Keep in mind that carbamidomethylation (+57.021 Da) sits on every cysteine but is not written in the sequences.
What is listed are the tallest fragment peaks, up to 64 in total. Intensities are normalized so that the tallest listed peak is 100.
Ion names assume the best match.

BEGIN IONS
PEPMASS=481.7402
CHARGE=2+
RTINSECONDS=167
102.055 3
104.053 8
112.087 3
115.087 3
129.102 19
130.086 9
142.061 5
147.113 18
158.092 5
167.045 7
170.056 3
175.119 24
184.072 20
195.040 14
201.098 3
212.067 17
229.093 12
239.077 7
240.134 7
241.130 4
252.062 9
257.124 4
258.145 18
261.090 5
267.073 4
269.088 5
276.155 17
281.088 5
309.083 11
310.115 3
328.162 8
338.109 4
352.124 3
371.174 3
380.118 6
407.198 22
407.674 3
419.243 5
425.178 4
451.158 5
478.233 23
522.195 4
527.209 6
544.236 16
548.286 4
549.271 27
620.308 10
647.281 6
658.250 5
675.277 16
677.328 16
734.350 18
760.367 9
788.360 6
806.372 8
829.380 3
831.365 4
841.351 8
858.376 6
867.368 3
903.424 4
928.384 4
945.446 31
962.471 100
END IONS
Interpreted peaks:
175.119,y1
419.243,y3
548.286,y4
677.328,y5
806.372,y6
544.236,b4
675.277,b5
788.360,b6
158.092,y1-NH3
527.209,b4-NH3
658.250,b5-NH3
647.281,a5
760.367,a6
962.471,precursor
102.055,imm(E)
104.053,imm(M)
112.087,imm(R-NH3)
Proposed peptide: REEEMIR - confident
Modifications: none; Error: +0.8 ppm; Backbone bonds with an ion: 6 of 6; Neutral mass: 961.466 Da; Order not fixed by the main ion series: none
Probable co-eluting peptide: NNGGAAAMEK [z=2] - y1 147.113, b2 229.093, y2 276.155, y3 407.198, y4 478.233, y5 549.271, y6 620.308, y8 734.350

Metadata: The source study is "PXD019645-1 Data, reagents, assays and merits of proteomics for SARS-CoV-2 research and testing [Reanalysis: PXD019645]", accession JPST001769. The data also served to build spectral libraries for DIA and PRM assays of SARS-CoV-2 proteins. Enzyme: trypsin. Measured on Orbitrap Fusion Lumos.